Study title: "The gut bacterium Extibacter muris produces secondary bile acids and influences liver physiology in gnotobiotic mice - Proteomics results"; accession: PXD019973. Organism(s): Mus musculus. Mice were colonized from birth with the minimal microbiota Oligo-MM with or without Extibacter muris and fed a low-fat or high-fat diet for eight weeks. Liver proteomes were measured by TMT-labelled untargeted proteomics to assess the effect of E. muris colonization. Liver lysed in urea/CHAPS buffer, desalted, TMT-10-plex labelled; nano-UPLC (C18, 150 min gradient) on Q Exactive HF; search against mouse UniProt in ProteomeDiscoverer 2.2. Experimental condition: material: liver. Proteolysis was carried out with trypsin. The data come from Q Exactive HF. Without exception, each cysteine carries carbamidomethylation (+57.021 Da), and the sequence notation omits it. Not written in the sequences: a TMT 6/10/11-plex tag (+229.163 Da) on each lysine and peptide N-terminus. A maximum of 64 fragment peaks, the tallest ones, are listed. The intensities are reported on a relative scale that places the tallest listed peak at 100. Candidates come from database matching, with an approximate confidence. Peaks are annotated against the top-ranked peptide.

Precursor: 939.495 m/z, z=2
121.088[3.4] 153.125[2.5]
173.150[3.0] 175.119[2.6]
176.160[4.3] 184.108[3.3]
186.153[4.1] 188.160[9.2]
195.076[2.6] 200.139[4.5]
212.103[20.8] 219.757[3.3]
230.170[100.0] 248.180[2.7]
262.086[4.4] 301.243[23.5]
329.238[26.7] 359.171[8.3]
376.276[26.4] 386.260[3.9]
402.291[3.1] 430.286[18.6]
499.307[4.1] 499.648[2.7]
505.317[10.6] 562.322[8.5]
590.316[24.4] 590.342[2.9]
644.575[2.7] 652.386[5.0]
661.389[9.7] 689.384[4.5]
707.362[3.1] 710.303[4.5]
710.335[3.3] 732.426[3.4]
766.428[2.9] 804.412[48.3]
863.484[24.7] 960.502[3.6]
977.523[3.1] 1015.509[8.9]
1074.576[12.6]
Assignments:
376.276  y1
505.317  y2
652.386  y3
766.428  y4
863.484  y5
977.523  y6
1074.576  y7
329.238  b1
430.286  b2
590.316  b3
689.384  b4
804.412  b5
1015.509  b7
960.502  y6-NH3
301.243  a1
402.291  a2
562.322  a3
661.389  a4
184.108  int. PN-CO
212.103  int. PN
262.086  int. TC
359.171  int. PNF
230.170  whole tag
Matches:
1) VTCVDPNPNFEK	99%
Modified residues: only the fixed ones
Calculated mass: 1876.9759 Da
Share of listed intensity explained: 85%
From protein: Thiol S-methyltransferase TMT1B (Tmt1b, Q9DD20)
Location: 94-105
Protein's organism: Mus musculus
Measured neutral mass: 1876.975 Da
Order not shown by the fragments: none